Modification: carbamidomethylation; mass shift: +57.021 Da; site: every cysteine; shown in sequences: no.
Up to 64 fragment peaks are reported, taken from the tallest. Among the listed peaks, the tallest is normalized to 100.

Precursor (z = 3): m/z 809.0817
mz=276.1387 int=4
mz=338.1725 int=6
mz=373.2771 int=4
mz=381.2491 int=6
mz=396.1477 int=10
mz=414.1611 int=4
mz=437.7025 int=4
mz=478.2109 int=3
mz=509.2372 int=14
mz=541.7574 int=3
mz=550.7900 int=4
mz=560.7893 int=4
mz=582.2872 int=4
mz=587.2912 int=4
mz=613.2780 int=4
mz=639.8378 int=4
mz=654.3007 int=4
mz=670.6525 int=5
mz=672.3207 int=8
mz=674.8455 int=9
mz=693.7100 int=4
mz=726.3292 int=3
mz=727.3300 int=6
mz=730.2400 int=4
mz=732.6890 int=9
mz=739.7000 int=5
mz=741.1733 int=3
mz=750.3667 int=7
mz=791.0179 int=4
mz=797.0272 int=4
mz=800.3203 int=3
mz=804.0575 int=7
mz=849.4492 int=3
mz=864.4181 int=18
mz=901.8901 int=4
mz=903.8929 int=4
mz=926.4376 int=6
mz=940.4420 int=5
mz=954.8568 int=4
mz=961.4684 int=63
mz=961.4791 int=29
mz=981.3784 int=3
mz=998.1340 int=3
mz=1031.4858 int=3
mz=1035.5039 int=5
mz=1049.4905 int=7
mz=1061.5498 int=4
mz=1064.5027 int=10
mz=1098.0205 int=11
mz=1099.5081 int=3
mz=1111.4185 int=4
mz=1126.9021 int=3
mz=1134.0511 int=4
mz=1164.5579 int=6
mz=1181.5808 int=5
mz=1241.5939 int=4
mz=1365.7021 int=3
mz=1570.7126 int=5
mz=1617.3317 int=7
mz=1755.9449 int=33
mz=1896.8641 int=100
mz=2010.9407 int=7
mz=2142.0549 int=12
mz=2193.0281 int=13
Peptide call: GLIPGSLQNEPTASVPPQSDVYR
Conf.: 60%
Precursor neutral mass: 2424.223 Da
Peak annotations: 381.2491 -> b4; 864.4181 -> y7; 961.4791 -> y8; 1365.7021 -> b14; 2142.0549 -> y20

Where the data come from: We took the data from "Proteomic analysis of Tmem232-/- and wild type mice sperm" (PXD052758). Biological source: Mus musculus. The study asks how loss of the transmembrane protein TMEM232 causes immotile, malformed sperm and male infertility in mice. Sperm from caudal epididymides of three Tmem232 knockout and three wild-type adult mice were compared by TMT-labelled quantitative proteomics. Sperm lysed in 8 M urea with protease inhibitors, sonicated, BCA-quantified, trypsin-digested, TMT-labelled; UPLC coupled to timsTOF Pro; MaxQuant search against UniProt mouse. The protein sample was treated with trypsin for digestion. The instrument in this experiment was timsTOF Pro. Multiply charged fragments may be listed at their singly charged m/z, since the data were charge-deconvoluted.